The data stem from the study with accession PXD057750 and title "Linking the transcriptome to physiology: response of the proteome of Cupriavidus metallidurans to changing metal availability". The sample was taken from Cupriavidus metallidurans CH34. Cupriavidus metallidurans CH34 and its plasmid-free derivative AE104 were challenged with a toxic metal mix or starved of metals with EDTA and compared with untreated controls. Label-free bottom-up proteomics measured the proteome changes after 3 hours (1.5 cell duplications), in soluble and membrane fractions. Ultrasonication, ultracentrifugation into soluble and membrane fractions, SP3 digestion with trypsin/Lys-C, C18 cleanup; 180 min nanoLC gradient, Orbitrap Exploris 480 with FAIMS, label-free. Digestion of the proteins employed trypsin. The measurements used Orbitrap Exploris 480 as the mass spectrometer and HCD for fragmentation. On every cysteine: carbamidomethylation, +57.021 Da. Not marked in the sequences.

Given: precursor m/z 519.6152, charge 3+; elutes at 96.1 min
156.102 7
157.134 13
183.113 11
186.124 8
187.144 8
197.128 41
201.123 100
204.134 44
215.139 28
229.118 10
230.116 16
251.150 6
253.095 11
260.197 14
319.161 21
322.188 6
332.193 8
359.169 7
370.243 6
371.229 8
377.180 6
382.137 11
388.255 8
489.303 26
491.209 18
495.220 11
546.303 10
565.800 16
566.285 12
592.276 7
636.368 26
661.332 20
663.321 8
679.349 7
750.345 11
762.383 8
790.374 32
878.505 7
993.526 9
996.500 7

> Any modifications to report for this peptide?
Negative.

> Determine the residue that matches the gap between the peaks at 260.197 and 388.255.
That is a gap of 128.058, so it matches glutamine (Q) (residue mass 128.059).

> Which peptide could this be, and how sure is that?
ELALHDELFTQLK
Assignment confidence: 0.99
Not ruled out: n/a

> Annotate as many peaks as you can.
215.139 a2 | 260.197 y2 | 322.188 internal ALH | 359.169 internal FTQ-H2O | 370.243 y3-H2O | 371.229 y3-NH3 | 377.180 internal FTQ | 382.137 internal HDE | 388.255 y3 | 489.303 y4 | 495.220 internal LHDE | 546.303 b5-H2O | 565.800 y9 2+ | 636.368 y5 | 661.332 b6-H2O | 679.349 b6 | 790.374 b7-H2O | 878.505 y7 | 993.526 y8

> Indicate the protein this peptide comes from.
Phosphoenolpyruvate carboxykinase [GTP] (pckG, Q1LHC7), residues 586 to 598.

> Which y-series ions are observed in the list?
y2, y3, y4, y5, y7, y8 and y9.

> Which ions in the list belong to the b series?
b6.

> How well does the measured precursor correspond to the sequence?
The theoretical value, m/z 519.6155, yields a relative error of -0.5 ppm.